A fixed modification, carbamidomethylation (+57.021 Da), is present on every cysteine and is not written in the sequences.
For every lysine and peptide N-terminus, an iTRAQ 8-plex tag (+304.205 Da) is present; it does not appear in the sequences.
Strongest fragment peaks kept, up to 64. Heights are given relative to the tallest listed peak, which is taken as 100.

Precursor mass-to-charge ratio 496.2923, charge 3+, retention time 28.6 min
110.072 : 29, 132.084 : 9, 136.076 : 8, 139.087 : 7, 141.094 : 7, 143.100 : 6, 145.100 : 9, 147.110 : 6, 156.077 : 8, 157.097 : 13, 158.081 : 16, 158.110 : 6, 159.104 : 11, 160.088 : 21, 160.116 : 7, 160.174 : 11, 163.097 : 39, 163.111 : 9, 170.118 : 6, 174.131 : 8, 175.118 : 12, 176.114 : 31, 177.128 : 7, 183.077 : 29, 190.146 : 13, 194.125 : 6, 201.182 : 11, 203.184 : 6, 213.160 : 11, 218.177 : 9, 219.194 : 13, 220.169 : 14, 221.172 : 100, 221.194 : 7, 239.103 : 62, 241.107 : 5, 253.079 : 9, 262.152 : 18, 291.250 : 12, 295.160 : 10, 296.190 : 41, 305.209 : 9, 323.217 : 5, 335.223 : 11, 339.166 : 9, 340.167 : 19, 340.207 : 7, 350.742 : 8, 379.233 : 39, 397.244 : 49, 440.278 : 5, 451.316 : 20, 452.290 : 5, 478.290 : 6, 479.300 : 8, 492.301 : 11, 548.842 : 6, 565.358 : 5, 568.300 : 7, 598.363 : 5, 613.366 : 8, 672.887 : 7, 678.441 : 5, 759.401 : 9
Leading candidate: RPGLPTGLESR
Est. probability: 90%
PTMs: only the fixed ones
Chemical formula: C57[13C]7H111N20[15N]O19
Calculated mass: 1485.8570 Da
Share of listed intensity explained: 8%
Bonds covered: 5 of 10
Protein: Diaphanous (C7M84_000629, A0A3R7MEU9)
Species: Penaeus vannamei
Order not fixed by the main ion series: R1-L4, P5-G7
Matched peaks:
110.072 : 29 "unassigned", 132.084 : 9 "unassigned", 136.076 : 8 "unassigned", 139.087 : 7 "unassigned", 141.094 : 7 "unassigned", 143.100 : 6 "unassigned", 145.100 : 9 "unassigned", 147.110 : 6 "unassigned", 156.077 : 8 "unassigned", 157.097 : 13 "unassigned", 158.081 : 16 "unassigned", 158.110 : 6 "unassigned", 159.104 : 11 "unassigned", 160.088 : 21 "unassigned", 160.116 : 7 "unassigned", 160.174 : 11 "unassigned", 163.097 : 39 "unassigned", 163.111 : 9 "unassigned", 170.118 : 6 "unassigned", 174.131 : 8 "unassigned", 175.118 : 12 "y1", 176.114 : 31 "unassigned", 177.128 : 7 "unassigned", 183.077 : 29 "unassigned", 190.146 : 13 "unassigned", 194.125 : 6 "unassigned", 201.182 : 11 "unassigned", 203.184 : 6 "unassigned", 213.160 : 11 "unassigned", 218.177 : 9 "unassigned", 219.194 : 13 "unassigned", 220.169 : 14 "unassigned", 221.172 : 100 "unassigned", 221.194 : 7 "unassigned", 239.103 : 62 "unassigned", 241.107 : 5 "unassigned", 253.079 : 9 "unassigned", 262.152 : 18 "y2", 291.250 : 12 "unassigned", 295.160 : 10 "unassigned", 296.190 : 41 "unassigned", 305.209 : 9 "unassigned", 323.217 : 5 "unassigned", 335.223 : 11 "unassigned", 339.166 : 9 "unassigned", 340.167 : 19 "unassigned", 340.207 : 7 "unassigned", 350.742 : 8 "unassigned", 379.233 : 39 "unassigned", 397.244 : 49 "unassigned", 440.278 : 5 "unassigned", 451.316 : 20 "unassigned", 452.290 : 5 "unassigned", 478.290 : 6 "unassigned", 479.300 : 8 "unassigned", 492.301 : 11 "b7++", 548.842 : 6 "b8++", 565.358 : 5 "unassigned", 568.300 : 7 "unassigned", 598.363 : 5 "b3-NH3", 613.366 : 8 "b9++", 672.887 : 7 "unassigned", 678.441 : 5 "unassigned", 759.401 : 9 "y7"

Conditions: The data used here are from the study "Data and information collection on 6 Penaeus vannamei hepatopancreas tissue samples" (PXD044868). The sample under study is from Penaeus vannamei. Experimental condition: material: hepatopancreas; treatment: white spot syndrome virus infection; time: 12 h post infection. Digested with trypsin. The peptides were measured on Q Exactive HF.